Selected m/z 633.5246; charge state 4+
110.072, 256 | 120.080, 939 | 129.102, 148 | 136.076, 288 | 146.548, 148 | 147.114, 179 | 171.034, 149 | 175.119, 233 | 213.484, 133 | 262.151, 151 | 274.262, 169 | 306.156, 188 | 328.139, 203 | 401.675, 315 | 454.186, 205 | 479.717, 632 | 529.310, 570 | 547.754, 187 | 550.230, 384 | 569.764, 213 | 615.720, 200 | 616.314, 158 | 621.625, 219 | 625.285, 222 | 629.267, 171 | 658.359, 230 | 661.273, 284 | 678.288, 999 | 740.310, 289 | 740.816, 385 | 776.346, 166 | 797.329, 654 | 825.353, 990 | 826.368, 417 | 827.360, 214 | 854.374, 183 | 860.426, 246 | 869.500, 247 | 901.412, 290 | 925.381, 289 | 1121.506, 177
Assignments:
y1 +R: 175.119
y2 +M: 306.156
y4 +DE: 550.230
y5 +Q: 678.288
y6 +F: 825.353
b5^2: 328.139
b6^2 +F: 401.675
b7 +V: 901.412
b8^2 +G: 479.717
b9 +Y: 1121.506
b10^2 +Q: 625.285
b12^2 +DD: 740.310
b13^2 +N: 797.329
y5-17: 661.273
precursor-17^4: 629.267
imm(H): 110.072
imm(F): 120.080
imm(Y): 136.076
b12^2 M+1: 740.816
Peptide matches:
#1 HHHENFVGYQDDNLFQDEMR: 99%
PTMs: none
Molecular formula: C109H151N33O36S
Calculated monoisotopic mass: 2530.0720 Da
Precursor mass error: -1.1 ppm
Share of listed intensity explained: 62%
Cleavages seen: 13 of 19
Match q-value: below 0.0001
Protein: E3 ubiquitin-protein ligase MYCBP2 (MYCBP2, O75592)
Position in protein: 3401-3420
Protein's organism: Homo sapiens
Neutral mass: 2530.069 Da

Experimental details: organism=Homo sapiens. Sample details: material: cell lysate affinity pull-down. Enzymatic digestion was performed using trypsin. Instrument: Q Exactive Plus (fragmentation by HCD).